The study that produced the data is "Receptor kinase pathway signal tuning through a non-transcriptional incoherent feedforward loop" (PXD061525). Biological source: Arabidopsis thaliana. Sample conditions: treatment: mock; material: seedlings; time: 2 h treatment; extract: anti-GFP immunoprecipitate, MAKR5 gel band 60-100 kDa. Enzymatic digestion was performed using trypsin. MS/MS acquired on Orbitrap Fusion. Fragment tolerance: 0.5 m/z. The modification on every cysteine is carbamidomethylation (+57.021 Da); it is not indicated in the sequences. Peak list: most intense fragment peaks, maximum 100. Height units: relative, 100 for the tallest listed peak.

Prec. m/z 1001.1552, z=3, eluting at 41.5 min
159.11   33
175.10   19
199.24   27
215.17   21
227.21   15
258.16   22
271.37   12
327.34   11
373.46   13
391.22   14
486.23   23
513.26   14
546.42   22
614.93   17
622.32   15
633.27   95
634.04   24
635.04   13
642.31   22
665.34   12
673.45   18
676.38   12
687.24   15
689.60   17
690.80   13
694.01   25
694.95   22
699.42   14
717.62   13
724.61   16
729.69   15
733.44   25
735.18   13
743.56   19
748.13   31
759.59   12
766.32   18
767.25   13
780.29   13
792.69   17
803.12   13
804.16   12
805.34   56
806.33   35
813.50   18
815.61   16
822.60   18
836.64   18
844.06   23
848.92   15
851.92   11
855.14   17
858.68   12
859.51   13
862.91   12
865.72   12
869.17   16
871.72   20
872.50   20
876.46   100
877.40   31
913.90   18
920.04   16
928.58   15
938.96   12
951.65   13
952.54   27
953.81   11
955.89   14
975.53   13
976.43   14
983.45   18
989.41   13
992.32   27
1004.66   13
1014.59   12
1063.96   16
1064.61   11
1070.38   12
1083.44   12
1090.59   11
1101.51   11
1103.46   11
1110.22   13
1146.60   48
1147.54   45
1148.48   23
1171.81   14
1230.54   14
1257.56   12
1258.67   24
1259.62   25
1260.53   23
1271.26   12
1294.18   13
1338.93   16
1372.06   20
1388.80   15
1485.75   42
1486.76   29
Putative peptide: LLTSASDDVREQAVWALGNVAGDSPNCR (prob. 0.99)
PTMs: only the fixed ones
Elemental formula: C125H201N39O45S
Calculated mass: 3000.4359 Da
Bonds covered: 16 of 27
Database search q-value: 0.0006
Peaks accounted for:
  159.11 imm. W
  175.10 y1
  199.24 a2
  227.21 b2
  486.23 b5
  546.42 y4
  633.27 y5
  694.01 b13²⁺
  743.56 b14²⁺
  748.13 y6
  805.34 y7
  806.33 y7 isotope
  836.64 b15²⁺
  844.06 y16²⁺
  876.46 y8
  877.40 y8 isotope
  928.58 b17²⁺
  975.53 y9
  1146.60 y11
  1258.67 y23²⁺
  1259.62 y12
  1260.53 y12 isotope
  1294.18 y24²⁺
  1485.75 b14
  1486.76 b14 isotope